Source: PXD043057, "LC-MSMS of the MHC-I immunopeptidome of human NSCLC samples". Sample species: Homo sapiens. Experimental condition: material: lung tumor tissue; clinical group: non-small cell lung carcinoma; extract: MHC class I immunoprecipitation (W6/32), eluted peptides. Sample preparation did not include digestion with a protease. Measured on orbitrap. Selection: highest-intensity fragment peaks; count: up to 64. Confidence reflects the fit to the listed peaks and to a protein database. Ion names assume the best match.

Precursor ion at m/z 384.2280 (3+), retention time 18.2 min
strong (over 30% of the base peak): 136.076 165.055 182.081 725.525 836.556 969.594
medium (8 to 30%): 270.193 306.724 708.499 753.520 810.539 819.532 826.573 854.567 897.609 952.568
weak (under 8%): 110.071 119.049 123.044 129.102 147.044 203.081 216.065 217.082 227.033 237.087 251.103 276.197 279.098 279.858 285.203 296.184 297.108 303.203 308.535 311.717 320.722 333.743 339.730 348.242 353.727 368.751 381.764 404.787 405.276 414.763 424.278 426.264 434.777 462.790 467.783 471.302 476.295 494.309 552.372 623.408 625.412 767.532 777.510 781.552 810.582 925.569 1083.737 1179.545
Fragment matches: 969.594 = b8; 136.076 = immonium Y; 725.525 = a6; 182.081 = y1; 836.556 = b7-H2O; 753.520 = b6; 826.573 = a7; 952.568 = b8-NH3; 854.567 = b7; 276.197 = b4-H2O^2+; 476.295 = b8-H2O^2+; 297.108 = y2; 368.751 = b6-NH3^2+; 285.203 = b4^2+; 311.717 = b5-H2O^2+; 623.408 = b5-NH3; 320.722 = b5^2+; 424.278 = b3-NH3; 217.082 = internal TD; 279.098 = y2-H2O; 552.372 = b4-NH3; 296.184 = b2-NH3
Assignment: RRKKALTDY [confident, 99%]
Modifications: none; Formula: C50H87N17O14; Matched intensity: 64%; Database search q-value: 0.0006